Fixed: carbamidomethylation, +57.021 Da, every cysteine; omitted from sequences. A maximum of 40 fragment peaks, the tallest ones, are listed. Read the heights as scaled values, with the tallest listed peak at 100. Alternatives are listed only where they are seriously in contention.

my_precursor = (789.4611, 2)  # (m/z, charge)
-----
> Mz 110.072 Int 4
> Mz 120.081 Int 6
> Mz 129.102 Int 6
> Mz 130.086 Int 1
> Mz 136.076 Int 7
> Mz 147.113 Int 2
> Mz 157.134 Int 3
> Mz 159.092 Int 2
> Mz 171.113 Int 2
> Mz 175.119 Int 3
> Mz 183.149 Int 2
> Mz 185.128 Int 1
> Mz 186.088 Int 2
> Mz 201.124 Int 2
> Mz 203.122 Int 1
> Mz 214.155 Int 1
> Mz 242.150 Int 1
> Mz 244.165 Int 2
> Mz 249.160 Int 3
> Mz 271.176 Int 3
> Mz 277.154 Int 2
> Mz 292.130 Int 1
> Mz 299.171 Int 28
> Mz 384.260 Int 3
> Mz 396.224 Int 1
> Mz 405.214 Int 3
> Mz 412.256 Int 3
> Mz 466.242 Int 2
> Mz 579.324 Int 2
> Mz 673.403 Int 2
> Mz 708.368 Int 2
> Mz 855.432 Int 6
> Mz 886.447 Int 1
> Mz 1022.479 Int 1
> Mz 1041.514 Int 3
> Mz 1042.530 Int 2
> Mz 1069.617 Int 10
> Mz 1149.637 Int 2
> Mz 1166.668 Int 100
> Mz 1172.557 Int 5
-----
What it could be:
  IGQIPPWLNGTLLR [90%]
Chemical formula: C74H120N20O18; Calculated monoisotopic mass: 1576.9089 Da; Mass error: -0.8 ppm; Explained intensity: 70%; Bonds covered: 6 of 13; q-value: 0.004; Measured neutral mass: 1576.908 Da
Peak assignments:
- y1, 175.119
- y6, 673.403
- y9, 1069.617
- y10, 1166.668
- b2, 171.113
- b3, 299.171
- b4, 412.256
- y3-NH3, 384.260
- y10-NH3, 1149.637
- a3, 271.176
- int GQ, 186.088
- int QI-CO, 214.155
- int QI, 242.150
- int GQIP, 396.224
- immonium W, 159.092

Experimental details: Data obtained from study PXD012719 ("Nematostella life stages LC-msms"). Sampled organism(s): Nematostella vectensis. Proteins were cut into peptides with trypsin. Measured on Q Exactive. These are deconvoluted peaks, so an ion of higher charge, the precursor included, can appear at its 1+ m/z.